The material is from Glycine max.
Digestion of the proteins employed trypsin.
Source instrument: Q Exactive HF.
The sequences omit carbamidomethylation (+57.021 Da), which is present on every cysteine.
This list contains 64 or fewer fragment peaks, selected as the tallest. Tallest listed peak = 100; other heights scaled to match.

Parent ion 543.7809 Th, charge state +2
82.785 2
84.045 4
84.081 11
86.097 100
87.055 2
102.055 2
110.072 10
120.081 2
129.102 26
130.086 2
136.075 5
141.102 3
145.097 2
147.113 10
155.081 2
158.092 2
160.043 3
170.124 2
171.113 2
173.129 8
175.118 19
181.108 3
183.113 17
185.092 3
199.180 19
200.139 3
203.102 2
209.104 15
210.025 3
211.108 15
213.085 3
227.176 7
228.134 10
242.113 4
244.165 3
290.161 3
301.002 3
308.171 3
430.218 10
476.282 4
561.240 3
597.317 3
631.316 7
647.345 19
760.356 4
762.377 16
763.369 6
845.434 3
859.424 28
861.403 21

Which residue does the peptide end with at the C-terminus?
Residue: arginine (R).

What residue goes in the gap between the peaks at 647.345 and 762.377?
The difference is 115.032, which corresponds to aspartate (D), residue mass 115.027.

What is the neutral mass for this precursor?
1085.547 Da, obtained as 2 × (m/z − 1.00728).

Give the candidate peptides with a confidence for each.
LNPDGNSLTR (confidence 99%)

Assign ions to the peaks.
y1 175.118
y4 476.282
y6 647.345
y7 762.377
y8 859.424
y8^2+ 430.218
b2 228.134
y1-NH3 158.092
b2-NH3 211.108
a2 200.139
internal PD-CO 185.092
internal PD 213.085
imm(L/I) 86.097
imm(N) 87.055

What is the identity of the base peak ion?
At m/z 86.097 the ion is imm(L/I), which denotes the immonium ion of leucine or isoleucine.

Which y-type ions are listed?
y1, y4, y6, y7 and y8.

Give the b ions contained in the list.
b2.